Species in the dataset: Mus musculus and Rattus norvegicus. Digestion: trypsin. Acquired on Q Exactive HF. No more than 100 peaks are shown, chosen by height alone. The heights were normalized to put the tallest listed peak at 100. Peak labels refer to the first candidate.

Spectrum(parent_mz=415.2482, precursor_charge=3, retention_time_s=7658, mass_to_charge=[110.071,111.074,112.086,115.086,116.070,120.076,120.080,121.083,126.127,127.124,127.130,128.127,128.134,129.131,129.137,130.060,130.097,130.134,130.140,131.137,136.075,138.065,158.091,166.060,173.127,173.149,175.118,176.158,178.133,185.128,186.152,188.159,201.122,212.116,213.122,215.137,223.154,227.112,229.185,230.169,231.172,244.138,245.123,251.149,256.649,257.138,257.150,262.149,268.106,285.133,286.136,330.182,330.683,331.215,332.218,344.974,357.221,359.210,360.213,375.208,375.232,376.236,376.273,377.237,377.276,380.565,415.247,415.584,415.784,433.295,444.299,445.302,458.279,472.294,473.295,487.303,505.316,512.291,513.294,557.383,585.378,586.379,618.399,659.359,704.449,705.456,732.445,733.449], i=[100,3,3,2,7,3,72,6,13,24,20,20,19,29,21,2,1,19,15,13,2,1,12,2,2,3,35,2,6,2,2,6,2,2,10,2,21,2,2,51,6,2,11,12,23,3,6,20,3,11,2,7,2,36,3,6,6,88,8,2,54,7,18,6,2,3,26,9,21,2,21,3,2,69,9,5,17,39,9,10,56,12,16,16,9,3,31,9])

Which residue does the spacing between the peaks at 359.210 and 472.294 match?
The difference is 113.084, which corresponds to leucine or isoleucine (L/I), residue mass 113.084.

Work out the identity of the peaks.
175.118	y(1) +R
262.149	y(2) +S
375.232	y(3) +I
512.291	y(4) +H
256.649	y(4)²⁺
659.359	y(5) +F
330.182	y(5)²⁺
359.210	b(1) +(tmt)-E
472.294	b(2) +L
585.378	b(3) +L
732.445	b(4) +F
158.091	y(1)-NH3
244.138	y(2)-H2O
245.123	y(2)-NH3
357.221	y(3)-H2O
331.215	a(1)
444.299	a(2)
557.383	a(3)
704.449	a(4)
415.247	precursor³⁺
173.127	int IS-CO
201.122	int IS
223.154	int HI-CO
251.149	int HI
257.138	int FH-CO
285.133	int FH
110.071	Imm-H
112.086	Imm-R-NH3
120.080	Imm-F
230.169	tag ion
126.127	tag reporter
127.124	tag reporter
127.130	tag reporter
128.127	tag reporter
128.134	tag reporter
129.131	tag reporter
129.137	tag reporter
130.134	tag reporter
130.140	tag reporter
131.137	tag reporter
111.074	Imm-H isotope
121.083	Imm-F isotope
231.172	tag ion isotope
257.150	y(4)²⁺ isotope
286.136	int FH isotope
330.683	y(5)²⁺ isotope
332.218	a(1) isotope
360.213	b(1) isotope
376.236	y(3) isotope
415.584	precursor³⁺ isotope
445.302	a(2) isotope
473.295	b(2) isotope
513.294	y(4) isotope
586.379	b(3) isotope
705.456	a(4) isotope
733.449	b(4) isotope

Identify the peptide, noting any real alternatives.
(tmt)-ELLFHISR
How sure: very strong

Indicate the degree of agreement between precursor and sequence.
Theoretical m/z 415.2502; mass error -4.8 ppm.

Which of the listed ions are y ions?
y1, y2, y3, y4 and y5.